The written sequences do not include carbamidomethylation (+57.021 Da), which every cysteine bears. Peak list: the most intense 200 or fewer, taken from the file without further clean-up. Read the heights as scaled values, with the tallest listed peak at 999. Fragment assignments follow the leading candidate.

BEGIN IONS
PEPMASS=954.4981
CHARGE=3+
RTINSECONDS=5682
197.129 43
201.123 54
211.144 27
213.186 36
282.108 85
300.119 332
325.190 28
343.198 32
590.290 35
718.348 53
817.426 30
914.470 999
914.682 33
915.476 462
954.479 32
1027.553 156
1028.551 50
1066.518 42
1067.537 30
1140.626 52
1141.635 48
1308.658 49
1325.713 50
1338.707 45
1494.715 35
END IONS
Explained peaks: 590.290 = y5; 718.348 = y6; 914.470 = y8; 1027.553 = y9; 1325.713 = y13; 1308.658 = y25-NH3++; 201.123 = a2; 197.129 = int. PV; 211.144 = int. LP; 282.108 = int. DPS-H2O; 300.119 = int. DPS; 325.190 = int. PVQ; 915.476 = y8 13C; 1028.551 = y9 13C
Call: LDPSDPEELRAAIEGGALLPVQSEAQR (good)
Molecular formula: C122H201N35O44; Mass error: +5.5 ppm; Intensity explained: 85%; Neutral mass: 2860.472 Da; Order not fixed by the main ion series: L1-E14, G15-L18, P20-V21, S23-R27

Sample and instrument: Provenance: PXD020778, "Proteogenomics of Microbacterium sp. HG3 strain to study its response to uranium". The sample under study is from Microbacterium sp. Experimental condition: strain: HG3. The digesting enzyme was trypsin. Instrument: Q Exactive HF.